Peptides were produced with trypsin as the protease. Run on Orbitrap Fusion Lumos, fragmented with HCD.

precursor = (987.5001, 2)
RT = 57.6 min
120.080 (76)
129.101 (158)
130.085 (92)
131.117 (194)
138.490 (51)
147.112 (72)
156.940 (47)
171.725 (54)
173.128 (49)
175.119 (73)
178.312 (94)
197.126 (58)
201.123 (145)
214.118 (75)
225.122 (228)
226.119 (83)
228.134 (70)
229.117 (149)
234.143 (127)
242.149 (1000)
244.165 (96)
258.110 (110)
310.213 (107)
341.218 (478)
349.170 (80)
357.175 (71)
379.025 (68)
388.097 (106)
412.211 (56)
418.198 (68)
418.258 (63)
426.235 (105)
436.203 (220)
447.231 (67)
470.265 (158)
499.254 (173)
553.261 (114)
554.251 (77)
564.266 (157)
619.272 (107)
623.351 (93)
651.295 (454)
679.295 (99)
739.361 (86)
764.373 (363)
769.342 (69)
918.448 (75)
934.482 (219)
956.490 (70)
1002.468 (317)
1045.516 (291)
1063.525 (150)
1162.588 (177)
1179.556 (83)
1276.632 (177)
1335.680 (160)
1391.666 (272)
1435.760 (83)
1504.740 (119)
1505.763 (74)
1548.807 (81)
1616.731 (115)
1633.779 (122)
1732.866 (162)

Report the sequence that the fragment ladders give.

Precursor record: m/z 987.5001 | charge 2+ | neutral mass 1972.986 Da.

Beginning at water plus a proton (19.018), read the y ions from the C-terminus:
y1 147.112: +128.094 = K
y2 234.143: +87.031 = S
y3 349.170: +115.027 = D
y4 436.203: +87.033 = S
y5 564.266: +128.063 = Q
y6 651.295: +87.029 = S
y7 764.373: +113.078 = L/I
y9 934.482: +170.109 = a gap consistent with A + V, or G + L/I
y10 1063.525: +129.043 = a gap consistent with E
y11 1162.588: +99.063 = V
y12 1276.632: +114.044 = N
y13 1391.666: +115.034 = D
y14 1504.740: +113.074 = L/I
y15 1633.779: +129.039 = E
y16 1732.866: +99.087 = V
What remains between the final y ion and the whole peptide (MH+)? 241.13 = a gap consistent with L/I + Q

b series | from N-terminus | start H+ (1.007):
b2 242.149: +241.142 = a gap consistent with L/I + Q
b3 341.218: +99.069 = V
b4 470.265: +129.047 = E

So far the sequence reads [241.142 Da]VELDNV[129.043 Da][170.109 Da]LSQSDSK, with masses in place of the unread parts. Each L may be isoleucine.

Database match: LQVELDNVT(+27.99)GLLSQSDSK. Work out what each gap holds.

Gap 241.142 -> LQ (241.143)
Gap 129.043 -> T(+27.99) (129.043)
Gap 170.109 -> GL (170.106)
Total: 1972.995 Da calculated, 1972.986 Da from the precursor.

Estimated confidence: fairly high
Fragment ions:
mz,ion
242.149,b2+
341.218,b3+
651.295,y6+
764.373,y7+
1045.516,y10-H2O+
1391.666,y13+
225.122,b2-NH3+
436.203,y4+
934.482,y9+
1276.632,y12+
1162.588,y11+
1732.866,y16+
470.265,b4+
129.101,y1-H2O+
564.266,y5+
1063.525,y10+
229.117,int. VE
201.123,int. LS
234.143,y2+
1633.779,y15+
1504.740,y14+
130.085,y1-NH3+
349.170,y3+
214.118,int. NV
147.112,y1+
357.175,int. QVE
228.134,int. QV
418.198,y4-H2O+
173.128,int. LS-CO